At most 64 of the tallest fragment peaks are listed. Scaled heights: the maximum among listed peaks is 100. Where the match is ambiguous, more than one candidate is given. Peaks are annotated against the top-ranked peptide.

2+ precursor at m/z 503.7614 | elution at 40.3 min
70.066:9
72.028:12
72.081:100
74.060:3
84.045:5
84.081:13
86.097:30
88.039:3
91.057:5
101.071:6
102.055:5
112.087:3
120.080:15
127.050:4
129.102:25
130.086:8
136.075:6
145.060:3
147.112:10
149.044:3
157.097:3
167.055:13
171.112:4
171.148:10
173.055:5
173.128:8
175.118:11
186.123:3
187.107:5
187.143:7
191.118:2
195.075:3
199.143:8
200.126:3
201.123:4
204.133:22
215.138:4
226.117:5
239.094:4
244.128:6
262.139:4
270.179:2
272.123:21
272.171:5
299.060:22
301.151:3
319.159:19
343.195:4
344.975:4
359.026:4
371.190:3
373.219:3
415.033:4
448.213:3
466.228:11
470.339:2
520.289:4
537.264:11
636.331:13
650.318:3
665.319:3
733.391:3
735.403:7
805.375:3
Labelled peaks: 147.112 is y1 +K, 204.133 is y2 +G, 319.159 is y3 +N[Deamidated], 466.228 is y4 +F, 537.264 is y5 +A, 636.331 is y6 +V, 735.403 is y7 +V, 173.055 is b2 +GD, 272.123 is b3 +V, 371.190 is b4 +V, 129.102 is y1-H2O, 130.086 is y1-NH3, 186.123 is y2-H2O, 187.107 is y2-NH3, 301.151 is y3-H2O, 448.213 is y4-H2O, 145.060 is a2, 244.128 is a3, 343.195 is a4, 171.112 is VA internal, 171.148 is VV-CO internal, 199.143 is VV internal, 270.179 is VVA internal, 72.081 is immonium V, 84.081 is immonium K-NH3, 88.039 is immonium D, 120.080 is immonium F
Match: GDVVVAFN[Deamidated]GK, probability 99%
Mods: deamidation on N8 | Chemical formula: C45H71N11O15 | Precursor mass error: -4.8 ppm | Bonds covered: 8 of 9 | From protein: Putative periplasmic serine endoprotease DegP-like (htrA, A0A0K2GGK4) | Observed mass: 1005.508 Da

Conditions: The sample is from Nitrospira moscoviensis. Sample details: run type: fraction series; strain: M-1; genome: NZ_CP011801.1; material: cells; medium: NOB mineral salts medium with nitrite; setting: membrane bioreactor, steady state; extract: soluble protein fraction, high pH reversed-phase fractionated; fraction: high pH fraction 2. Proteolysis was carried out with trypsin. Analysis was carried out on Q Exactive.